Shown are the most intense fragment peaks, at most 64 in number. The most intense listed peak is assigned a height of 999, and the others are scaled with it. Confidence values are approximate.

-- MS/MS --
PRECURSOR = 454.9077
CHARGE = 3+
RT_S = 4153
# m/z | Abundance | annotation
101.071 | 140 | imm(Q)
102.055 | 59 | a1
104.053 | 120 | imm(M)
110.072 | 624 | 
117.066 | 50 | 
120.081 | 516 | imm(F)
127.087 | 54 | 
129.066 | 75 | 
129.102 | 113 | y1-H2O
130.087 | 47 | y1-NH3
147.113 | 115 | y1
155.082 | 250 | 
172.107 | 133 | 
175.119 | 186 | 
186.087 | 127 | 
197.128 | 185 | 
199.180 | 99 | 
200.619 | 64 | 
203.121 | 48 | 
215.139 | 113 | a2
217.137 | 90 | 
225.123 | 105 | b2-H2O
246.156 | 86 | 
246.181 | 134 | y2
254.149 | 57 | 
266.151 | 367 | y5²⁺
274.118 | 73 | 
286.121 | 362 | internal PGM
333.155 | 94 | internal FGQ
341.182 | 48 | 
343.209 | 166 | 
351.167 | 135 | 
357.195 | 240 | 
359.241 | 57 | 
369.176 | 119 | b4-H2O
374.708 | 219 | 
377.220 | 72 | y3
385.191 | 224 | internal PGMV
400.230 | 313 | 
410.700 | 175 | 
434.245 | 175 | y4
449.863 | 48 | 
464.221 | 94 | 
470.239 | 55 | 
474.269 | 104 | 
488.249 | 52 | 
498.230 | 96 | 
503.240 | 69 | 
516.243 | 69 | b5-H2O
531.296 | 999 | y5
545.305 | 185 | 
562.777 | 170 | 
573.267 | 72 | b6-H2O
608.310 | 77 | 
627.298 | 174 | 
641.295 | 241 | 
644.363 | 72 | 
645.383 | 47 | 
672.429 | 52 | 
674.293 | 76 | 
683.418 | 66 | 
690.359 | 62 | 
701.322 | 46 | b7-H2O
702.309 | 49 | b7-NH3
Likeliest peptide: ELGSFGQIPGMVK
Confidence in the match: fairly confident
PTMs: none
Theoretical neutral mass: 1361.7013 Da
Precursor error: -0.0 ppm
Share of listed intensity explained: 44%
Neutral mass: 1361.701 Da
Order taken from the database: E1-I8

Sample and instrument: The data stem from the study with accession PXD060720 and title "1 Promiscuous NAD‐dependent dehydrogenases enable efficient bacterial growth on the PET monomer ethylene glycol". Sampled organism(s): Paracoccus denitrificans SD1. Sample details: material: cells. Digested with trypsin. Acquired on Orbitrap Exploris 480 with HCD.